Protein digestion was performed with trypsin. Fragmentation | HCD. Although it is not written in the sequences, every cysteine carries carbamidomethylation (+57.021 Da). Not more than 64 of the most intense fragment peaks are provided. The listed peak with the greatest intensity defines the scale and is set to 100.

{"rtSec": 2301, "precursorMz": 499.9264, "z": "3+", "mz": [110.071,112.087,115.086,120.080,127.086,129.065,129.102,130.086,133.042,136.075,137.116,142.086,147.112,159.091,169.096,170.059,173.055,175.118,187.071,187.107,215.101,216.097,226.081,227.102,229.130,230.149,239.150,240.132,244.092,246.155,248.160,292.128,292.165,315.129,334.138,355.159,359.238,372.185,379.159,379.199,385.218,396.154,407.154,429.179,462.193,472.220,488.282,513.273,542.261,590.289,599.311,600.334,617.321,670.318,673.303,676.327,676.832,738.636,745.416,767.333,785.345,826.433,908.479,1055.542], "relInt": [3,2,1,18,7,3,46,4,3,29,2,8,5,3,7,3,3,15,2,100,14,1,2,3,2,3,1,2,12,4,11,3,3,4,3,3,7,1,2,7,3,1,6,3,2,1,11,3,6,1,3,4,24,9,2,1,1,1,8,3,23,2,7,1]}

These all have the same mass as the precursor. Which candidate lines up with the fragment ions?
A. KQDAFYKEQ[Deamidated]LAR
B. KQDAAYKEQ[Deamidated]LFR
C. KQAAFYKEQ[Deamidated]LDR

It is A, KQDAFYKEQ[Deamidated]LAR. How many b and y ions match? 10 for A, 3 for B and 1 for C.

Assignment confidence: 99%
Explained peaks:
imm R-NH3 112.087
b(2)-H2O++ 120.080
imm Y 136.075
y(1) 175.118
y(2)-NH3 229.130
b(2)-H2O 239.150
b(2)-NH3 240.132
y(2) 246.155
internal QDA 315.129
internal DAF 334.138
b(3)-NH3 355.159
y(3) 359.238
b(3) 372.185
internal QDAF 462.193
y(4) 488.282
b(5) 590.289
y(5)-H2O 599.311
y(5) 617.321
y(11)-H2O++ 676.327
y(11)-H2O++ isotope 676.832
y(6) 745.416
y(7) 908.479
y(8) 1055.542